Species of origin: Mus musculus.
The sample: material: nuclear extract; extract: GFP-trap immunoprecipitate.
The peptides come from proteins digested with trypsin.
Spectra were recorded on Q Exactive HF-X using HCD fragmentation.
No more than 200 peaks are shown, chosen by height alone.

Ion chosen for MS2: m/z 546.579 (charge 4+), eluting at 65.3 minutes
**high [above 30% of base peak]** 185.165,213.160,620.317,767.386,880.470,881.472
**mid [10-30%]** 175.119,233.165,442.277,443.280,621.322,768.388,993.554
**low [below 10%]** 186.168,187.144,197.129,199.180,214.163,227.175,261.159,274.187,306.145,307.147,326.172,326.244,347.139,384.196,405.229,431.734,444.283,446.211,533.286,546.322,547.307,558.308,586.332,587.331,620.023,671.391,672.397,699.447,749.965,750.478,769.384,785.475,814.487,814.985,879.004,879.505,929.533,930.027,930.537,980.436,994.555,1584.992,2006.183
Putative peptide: LVITEETAKVRPFAVAAVLR (probable, 90%)
Mods: none; Molecular formula: C100H171N27O27; Explained intensity: 33%; Cleavages seen: 7 of 19; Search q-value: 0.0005; From protein: Phenylalanine--tRNA ligase beta subunit (Farsb, Q9WUA2); Organism: Mus musculus; Observed mass: 2182.287 Da; Order not shown by the fragments: L1-V2, T7-F13, A14-L19
Interpreted peaks: 185.165: a2, 213.160: b2, 175.119: y1, 929.533: y17++, 930.027: y17++ M+1, 326.244: b3, 879.004: y16++, 814.487: y15++, 879.505: y16++ M+1, 186.168: a2 M+1, 214.163: b2 M+1, 814.985: y15++ M+1, 620.023: y17+++, 749.965: y14++, 699.447: y7, 930.537: y17++ M+2
Apparently also in the isolation window: VLIFSQMVR [z=2] - 274.187: y2, 405.229: y3, 533.286: y4, 620.317: y5, 767.386: y6, 880.470: y7, 993.554: y8